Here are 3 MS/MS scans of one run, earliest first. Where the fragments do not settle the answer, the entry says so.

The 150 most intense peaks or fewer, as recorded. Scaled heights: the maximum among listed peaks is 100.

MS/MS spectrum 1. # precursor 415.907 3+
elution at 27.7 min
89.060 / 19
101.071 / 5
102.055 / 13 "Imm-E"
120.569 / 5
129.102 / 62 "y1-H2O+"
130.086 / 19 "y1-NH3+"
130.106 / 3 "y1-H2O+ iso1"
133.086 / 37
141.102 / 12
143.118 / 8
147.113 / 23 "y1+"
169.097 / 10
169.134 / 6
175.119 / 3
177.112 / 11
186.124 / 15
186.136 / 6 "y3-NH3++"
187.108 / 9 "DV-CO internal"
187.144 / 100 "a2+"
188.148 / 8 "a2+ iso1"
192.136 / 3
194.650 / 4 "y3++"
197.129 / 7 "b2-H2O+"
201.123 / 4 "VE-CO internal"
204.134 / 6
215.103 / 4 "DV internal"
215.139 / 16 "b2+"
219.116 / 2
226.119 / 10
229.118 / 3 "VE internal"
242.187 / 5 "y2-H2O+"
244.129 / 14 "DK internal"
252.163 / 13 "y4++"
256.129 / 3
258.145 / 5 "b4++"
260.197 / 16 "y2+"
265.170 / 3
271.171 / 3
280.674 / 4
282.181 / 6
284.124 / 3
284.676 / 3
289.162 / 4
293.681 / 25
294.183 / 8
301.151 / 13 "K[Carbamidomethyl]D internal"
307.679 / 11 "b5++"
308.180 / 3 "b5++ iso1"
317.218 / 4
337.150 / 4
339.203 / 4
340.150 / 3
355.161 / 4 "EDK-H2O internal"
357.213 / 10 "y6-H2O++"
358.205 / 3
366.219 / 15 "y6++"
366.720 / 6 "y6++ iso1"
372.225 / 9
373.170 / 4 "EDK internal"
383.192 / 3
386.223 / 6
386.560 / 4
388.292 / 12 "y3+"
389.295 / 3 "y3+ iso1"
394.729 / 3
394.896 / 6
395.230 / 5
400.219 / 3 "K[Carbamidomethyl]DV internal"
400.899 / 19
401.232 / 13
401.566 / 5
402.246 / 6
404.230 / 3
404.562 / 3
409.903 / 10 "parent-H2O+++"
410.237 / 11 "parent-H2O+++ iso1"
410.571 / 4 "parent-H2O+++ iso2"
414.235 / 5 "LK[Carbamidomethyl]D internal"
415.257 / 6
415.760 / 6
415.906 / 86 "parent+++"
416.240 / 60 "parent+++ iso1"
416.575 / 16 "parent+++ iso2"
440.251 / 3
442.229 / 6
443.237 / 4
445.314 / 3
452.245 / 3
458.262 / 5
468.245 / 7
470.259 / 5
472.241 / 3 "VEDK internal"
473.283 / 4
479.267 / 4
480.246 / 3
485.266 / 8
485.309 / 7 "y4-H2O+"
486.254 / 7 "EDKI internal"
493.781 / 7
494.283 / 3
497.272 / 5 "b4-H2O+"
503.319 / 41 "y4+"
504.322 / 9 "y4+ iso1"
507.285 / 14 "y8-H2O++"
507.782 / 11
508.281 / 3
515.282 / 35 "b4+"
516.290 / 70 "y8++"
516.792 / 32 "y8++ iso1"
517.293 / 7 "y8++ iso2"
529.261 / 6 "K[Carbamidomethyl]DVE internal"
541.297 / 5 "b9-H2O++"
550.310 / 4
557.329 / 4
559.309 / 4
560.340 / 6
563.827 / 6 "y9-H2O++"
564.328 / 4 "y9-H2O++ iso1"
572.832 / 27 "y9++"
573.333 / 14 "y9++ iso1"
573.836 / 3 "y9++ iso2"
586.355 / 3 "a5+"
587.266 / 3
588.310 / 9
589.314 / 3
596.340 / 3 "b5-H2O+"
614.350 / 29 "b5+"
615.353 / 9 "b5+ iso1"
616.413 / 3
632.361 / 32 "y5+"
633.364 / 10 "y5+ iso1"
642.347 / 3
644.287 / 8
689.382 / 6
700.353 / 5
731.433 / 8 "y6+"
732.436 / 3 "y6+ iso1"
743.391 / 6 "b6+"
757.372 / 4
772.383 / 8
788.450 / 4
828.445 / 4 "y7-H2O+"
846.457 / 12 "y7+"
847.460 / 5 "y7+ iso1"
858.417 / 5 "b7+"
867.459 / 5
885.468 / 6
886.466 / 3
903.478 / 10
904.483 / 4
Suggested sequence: TLK[Carbamidomethyl]DVEDKIK
Match confidence: weak, 50%
Close rivals: TLKD[Carbamidomethyl]VEDKIK (very weak, 20%)
Same sequence; the site is what is uncertain.

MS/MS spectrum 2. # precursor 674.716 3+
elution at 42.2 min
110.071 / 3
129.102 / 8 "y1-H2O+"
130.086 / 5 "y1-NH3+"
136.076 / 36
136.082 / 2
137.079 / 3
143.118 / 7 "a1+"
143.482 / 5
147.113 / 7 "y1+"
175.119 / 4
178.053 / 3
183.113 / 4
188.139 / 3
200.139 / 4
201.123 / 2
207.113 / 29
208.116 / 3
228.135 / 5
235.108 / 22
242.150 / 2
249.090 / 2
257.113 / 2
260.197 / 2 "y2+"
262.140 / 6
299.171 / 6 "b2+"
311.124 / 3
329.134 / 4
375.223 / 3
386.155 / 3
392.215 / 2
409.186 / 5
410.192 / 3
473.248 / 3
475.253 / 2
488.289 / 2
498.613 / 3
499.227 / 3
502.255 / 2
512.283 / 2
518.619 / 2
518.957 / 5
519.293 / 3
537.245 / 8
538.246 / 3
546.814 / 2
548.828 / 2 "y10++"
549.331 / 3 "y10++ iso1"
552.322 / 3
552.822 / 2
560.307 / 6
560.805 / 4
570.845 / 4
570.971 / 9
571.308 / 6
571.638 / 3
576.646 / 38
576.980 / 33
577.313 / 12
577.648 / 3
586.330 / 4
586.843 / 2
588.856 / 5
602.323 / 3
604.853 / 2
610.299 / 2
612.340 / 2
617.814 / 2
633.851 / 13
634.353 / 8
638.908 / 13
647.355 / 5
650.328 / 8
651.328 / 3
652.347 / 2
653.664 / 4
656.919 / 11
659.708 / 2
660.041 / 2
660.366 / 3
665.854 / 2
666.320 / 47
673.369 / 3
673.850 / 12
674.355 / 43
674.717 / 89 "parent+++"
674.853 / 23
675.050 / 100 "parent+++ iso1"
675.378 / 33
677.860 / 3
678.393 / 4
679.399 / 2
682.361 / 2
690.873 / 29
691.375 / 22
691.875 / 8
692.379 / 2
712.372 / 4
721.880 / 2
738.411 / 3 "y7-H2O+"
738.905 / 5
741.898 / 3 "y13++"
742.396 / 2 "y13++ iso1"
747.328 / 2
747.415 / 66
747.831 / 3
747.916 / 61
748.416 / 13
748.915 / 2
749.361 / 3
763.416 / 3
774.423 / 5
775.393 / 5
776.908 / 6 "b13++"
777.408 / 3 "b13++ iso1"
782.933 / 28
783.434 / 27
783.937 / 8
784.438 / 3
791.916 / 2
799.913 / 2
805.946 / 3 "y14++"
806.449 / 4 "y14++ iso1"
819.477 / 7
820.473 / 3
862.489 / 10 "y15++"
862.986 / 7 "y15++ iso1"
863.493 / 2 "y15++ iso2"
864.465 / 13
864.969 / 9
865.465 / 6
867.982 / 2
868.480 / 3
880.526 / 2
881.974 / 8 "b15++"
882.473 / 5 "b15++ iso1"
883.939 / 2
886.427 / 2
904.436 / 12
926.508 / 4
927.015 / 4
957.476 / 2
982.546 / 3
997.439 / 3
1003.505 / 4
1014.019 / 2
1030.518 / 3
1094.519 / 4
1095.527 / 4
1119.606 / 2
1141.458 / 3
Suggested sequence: [Carbamidomethyl]-LQLKQEEIRADNGPIIK
Match confidence: very weak, 35%

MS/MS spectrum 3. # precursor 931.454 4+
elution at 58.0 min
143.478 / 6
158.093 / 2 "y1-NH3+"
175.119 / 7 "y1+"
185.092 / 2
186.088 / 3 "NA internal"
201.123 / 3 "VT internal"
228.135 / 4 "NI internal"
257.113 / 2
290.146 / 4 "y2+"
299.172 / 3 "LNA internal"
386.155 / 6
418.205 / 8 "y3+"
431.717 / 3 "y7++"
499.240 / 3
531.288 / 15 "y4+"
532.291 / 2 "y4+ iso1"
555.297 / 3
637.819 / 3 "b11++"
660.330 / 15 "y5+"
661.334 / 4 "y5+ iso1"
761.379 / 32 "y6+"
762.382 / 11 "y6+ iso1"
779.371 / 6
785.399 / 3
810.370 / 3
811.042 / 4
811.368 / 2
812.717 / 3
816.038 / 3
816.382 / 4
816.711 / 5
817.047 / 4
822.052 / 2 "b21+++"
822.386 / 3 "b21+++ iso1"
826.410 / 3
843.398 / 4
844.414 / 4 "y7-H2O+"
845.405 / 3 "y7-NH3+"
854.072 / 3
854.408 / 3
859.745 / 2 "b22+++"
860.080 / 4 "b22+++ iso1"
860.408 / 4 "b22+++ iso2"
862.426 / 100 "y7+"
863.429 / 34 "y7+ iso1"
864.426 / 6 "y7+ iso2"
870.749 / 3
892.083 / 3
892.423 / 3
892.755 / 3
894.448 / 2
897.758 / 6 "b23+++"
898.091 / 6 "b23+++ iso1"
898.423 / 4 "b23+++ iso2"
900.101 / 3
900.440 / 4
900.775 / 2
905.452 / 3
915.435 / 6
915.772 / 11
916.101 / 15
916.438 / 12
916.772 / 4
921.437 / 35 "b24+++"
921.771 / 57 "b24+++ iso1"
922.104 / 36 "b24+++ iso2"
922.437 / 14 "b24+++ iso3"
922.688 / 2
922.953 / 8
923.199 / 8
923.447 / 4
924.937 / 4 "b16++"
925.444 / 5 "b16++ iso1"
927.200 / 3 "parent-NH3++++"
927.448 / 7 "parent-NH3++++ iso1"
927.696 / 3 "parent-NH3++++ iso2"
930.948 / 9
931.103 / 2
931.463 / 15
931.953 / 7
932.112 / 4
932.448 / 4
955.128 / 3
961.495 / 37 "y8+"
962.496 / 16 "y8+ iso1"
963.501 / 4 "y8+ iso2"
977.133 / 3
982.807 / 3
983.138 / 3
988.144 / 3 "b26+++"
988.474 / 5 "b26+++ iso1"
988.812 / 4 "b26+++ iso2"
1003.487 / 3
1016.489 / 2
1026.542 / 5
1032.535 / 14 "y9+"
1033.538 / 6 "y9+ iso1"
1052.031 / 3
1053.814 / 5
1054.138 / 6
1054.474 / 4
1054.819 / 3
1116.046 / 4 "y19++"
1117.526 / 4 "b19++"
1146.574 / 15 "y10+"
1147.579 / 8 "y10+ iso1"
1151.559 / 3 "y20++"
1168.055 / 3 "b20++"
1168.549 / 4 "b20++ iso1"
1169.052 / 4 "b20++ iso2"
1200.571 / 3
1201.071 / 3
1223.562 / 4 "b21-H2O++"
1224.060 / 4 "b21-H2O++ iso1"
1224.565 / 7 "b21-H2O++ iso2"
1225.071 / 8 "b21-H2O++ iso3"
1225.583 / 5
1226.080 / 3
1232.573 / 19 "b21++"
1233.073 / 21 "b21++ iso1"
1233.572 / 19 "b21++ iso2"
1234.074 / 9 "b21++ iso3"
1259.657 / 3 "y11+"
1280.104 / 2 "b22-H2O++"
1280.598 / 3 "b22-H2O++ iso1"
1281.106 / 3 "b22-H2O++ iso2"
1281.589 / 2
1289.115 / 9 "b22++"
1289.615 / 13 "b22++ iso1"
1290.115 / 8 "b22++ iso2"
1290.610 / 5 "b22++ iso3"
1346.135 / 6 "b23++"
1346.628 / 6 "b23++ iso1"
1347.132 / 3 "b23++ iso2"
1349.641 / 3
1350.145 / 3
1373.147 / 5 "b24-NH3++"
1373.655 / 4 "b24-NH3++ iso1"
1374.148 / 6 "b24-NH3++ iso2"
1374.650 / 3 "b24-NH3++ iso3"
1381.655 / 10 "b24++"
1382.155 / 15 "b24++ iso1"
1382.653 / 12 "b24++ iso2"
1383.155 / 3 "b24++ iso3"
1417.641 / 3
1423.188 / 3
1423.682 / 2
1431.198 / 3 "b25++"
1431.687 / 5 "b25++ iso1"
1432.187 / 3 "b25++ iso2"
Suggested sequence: VDELK[Carboxymethyl]GTLQTMM[Oxidation]AENIRDNTELNAVTTELQDR
Match confidence: weak, 50%
Close rivals: VDELK[Carboxymethyl]GTLQTM[Oxidation]MAENIRDNTELNAVTTELQDR (very weak, 15%)
Same sequence; the site is what is uncertain.

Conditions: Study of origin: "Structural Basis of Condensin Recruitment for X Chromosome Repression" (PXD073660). The specimen is from Caenorhabditis elegans. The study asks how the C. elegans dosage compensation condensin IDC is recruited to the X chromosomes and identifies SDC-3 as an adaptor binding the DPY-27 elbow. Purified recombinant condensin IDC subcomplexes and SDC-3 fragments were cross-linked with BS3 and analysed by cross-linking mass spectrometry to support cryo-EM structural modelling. Protease for the digest: trypsin. The spectra were recorded on Orbitrap Ascend.